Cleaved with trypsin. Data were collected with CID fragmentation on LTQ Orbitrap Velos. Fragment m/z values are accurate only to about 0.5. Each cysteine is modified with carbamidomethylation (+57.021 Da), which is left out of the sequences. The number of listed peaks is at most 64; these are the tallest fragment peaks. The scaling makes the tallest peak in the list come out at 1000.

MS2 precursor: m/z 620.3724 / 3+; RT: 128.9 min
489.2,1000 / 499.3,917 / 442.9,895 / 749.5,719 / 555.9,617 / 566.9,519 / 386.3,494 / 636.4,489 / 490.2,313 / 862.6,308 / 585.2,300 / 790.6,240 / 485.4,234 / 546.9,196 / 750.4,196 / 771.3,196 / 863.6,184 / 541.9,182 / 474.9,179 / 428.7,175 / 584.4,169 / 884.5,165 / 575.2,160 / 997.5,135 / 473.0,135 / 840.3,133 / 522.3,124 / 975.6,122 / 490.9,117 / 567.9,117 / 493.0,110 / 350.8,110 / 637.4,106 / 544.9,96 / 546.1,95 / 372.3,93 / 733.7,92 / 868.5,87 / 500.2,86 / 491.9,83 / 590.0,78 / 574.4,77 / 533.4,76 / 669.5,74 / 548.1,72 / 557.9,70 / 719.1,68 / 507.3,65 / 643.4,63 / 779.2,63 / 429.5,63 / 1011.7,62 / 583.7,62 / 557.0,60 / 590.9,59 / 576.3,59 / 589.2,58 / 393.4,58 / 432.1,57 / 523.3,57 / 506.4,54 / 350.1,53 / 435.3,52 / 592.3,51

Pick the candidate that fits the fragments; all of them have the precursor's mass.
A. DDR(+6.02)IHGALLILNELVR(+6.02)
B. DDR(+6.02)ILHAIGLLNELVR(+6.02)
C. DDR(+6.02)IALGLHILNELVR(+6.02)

A - DDR(+6.02)IHGALLILNELVR(+6.02). Totals of matched b and y ions: 22 for A, 14 for B and 17 for C.

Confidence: 99%
Peak identities: 393.4 is y3 | 522.3 is y4 | 636.4 is y5 | 749.5 is y6 | 862.6 is y7 | 975.6 is y8 | 544.9 is y9++ | 506.4 is b4 | 643.4 is b5 | 350.8 is b6++ | 771.3 is b7 | 386.3 is b7++ | 884.5 is b8 | 442.9 is b8++ | 997.5 is b9 | 499.3 is b9++ | 555.9 is b10++ | 669.5 is b12++ | 790.6 is b14++ | 840.3 is b15++ | 546.9 is b10-H2O++ | 523.3 is y4 isotope | 637.4 is y5 isotope | 750.4 is y6 isotope | 863.6 is y7 isotope